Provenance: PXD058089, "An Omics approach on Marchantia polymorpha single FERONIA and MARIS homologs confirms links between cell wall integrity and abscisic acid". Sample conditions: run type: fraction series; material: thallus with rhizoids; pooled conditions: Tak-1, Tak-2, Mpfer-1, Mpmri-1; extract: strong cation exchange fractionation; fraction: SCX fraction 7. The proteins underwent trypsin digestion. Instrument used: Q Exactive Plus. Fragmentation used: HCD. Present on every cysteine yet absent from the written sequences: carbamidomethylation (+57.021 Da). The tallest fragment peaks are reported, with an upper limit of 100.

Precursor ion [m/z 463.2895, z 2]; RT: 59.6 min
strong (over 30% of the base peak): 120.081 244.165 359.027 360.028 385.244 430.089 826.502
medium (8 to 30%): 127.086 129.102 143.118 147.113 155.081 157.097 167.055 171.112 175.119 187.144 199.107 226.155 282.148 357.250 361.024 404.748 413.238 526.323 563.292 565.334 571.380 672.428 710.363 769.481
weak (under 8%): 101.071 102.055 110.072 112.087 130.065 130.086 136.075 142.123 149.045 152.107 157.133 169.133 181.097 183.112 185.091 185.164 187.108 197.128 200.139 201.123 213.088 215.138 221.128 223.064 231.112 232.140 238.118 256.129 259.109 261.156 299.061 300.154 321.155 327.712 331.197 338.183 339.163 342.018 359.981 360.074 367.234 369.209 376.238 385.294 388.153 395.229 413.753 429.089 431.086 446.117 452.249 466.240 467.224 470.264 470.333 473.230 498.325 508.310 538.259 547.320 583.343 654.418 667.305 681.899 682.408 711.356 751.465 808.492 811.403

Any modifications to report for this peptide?
No, none to report.

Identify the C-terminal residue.
Lysine, written K.

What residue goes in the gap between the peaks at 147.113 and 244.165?
The match is proline (P): gap 97.052, residue mass 97.053.

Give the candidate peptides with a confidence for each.
VGPTTLLPK
Match confidence: 99%

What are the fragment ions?
129.102,a2
130.086,y1-NH3
147.113,y1
157.097,b2
226.155,a3
238.118,GPT-H2O internal
244.165,y2
256.129,GPT internal
300.154,PTT internal
327.712,y6-H2O++
357.250,y3
376.238,y7-H2O++
385.244,y7++
404.748,y8-H2O++
413.238,PTTL internal
413.753,y8++
470.333,y4
526.323,PTTLL internal
571.380,y5
654.418,y6-H2O
672.428,y6
682.408,b7
751.465,y7-H2O
769.481,y7
808.492,y8-H2O
826.502,y8

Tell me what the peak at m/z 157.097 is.
mz=157.097; ion=b2; description=the first 2 residues (VG), charge 1+